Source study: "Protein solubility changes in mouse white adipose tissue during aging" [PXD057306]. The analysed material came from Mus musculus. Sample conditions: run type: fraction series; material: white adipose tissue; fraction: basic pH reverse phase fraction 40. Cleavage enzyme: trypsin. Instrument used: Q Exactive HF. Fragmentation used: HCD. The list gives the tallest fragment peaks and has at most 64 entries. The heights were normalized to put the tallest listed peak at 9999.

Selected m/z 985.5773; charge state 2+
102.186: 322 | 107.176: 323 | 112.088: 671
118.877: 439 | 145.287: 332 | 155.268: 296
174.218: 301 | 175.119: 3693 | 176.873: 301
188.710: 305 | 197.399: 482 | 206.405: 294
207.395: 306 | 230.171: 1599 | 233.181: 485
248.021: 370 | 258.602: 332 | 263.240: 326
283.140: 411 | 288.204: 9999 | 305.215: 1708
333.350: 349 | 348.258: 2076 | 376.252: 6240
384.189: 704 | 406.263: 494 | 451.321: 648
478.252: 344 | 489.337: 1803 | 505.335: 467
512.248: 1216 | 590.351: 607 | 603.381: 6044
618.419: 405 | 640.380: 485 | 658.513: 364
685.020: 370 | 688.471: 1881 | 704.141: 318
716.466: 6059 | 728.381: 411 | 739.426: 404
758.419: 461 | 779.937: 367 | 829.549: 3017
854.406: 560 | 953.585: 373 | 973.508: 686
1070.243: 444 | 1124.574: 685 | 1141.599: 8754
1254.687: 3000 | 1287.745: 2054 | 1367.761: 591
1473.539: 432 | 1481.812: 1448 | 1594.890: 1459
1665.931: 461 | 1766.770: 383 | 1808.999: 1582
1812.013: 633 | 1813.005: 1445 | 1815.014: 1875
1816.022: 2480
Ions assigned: 175.119 -> y1 +R, 288.204 -> y2 +I, 758.419 -> y6, 973.508 -> y8 +NT, 1141.599 -> y10 +PA, 1254.687 -> y11 +L, 1367.761 -> y12 +L, 1481.812 -> y13 +N, 1594.890 -> y14 +I, 376.252 -> b1 +(+304.21)-A, 489.337 -> b2 +I, 603.381 -> b3 +N, 716.466 -> b4 +L, 829.549 -> b5 +L, 478.252 -> y8-18(2+), 1124.574 -> y10-17, 1665.931 -> b13-17, 348.258 -> a1, 688.471 -> a4, 283.140 -> PAN internal, 384.189 -> PANT internal, 512.248 -> PANTQ internal, 112.088 -> R-17 immonium, 305.215 -> cleaved tag
Rank 1: (+304.21)-AINLLPANTQINDIR
Match confidence: confident
PTMs: a TMTpro tag on the N-terminus | Calculated monoisotopic mass: 1969.1281 Da | Residues the ladder does not order: P6-A7, N8-T9, Q10-D13